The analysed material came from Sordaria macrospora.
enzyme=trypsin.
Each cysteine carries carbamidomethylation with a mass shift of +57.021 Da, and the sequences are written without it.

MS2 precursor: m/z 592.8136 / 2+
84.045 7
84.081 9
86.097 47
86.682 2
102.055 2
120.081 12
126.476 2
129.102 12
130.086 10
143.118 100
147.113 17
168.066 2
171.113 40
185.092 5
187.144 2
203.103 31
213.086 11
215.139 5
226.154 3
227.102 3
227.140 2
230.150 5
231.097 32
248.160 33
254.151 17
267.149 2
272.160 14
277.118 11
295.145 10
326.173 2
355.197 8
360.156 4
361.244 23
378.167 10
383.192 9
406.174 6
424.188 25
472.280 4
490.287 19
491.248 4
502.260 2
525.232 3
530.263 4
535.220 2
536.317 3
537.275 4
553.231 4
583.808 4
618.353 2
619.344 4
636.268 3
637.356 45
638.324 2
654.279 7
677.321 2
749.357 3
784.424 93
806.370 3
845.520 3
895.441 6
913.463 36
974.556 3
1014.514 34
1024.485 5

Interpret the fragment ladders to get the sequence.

The precursor ion (m/z 592.8136, charge 2+) has a neutral mass of 1183.613 Da.

We read the y series from the C-terminus, starting from water plus a proton (19.018):
y1 147.113: +128.095 = K
y2 248.160: +101.047 = T
y3 361.244: +113.084 = L/I
y4 490.287: +129.043 = E
y5 637.356: +147.069 = F
y6 784.424: +147.068 = F
y7 913.463: +129.039 = E
y8 1014.514: +101.051 = T
MH+ exceeds the last y ion by 170.11, corresponding to maybe A + V, or G + L/I; order not shown

b ladder from the N-terminus, baseline proton = 1.007:
b2 171.113: +170.106 = maybe A + V, or G + L/I; order not shown
b3 272.160: +101.047 = T

Reading, N- to C-terminus: [gap 170.106]TEFFELTK (unresolved stretches are given as masses). I and L are not distinguished.

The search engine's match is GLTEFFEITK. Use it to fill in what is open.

GL weighs 170.106, for the gap of 170.106.
Whole peptide: calculated 1183.612 Da, measured 1183.613.

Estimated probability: 0.99
Peak assignments: y1+ = 147.113, y2+ = 248.160, y3+ = 361.244, y4+ = 490.287, y5+ = 637.356, y6+ = 784.424, y7+ = 913.463, y8+ = 1014.514, b2+ = 171.113, b3+ = 272.160, y1-H2O+ = 129.102, y1-NH3+ = 130.086, y2-H2O+ = 230.150, y4-H2O+ = 472.280, y5-H2O+ = 619.344, b3-H2O+ = 254.151, b4-H2O+ = 383.192, b5-H2O+ = 530.263, b7-H2O+ = 806.370, a2+ = 143.118, precursor-H2O++ = 583.808, internal-LT-CO = 187.144, internal-TE-CO = 203.103, internal-TE-H2O = 213.086, internal-LT = 215.139, internal-TE = 231.097, internal-FF-CO = 267.149, internal-EF = 277.118, internal-FF = 295.145, internal-TEF-H2O = 360.156, internal-TEF = 378.167, internal-EFF-H2O = 406.174, internal-EFF = 424.188, internal-LTEF = 491.248, internal-TEFF = 525.232, internal-EFFE = 553.231, imm E-H2O = 84.045, imm K-NH3 = 84.081, imm L/I = 86.097, imm E = 102.055, imm F = 120.081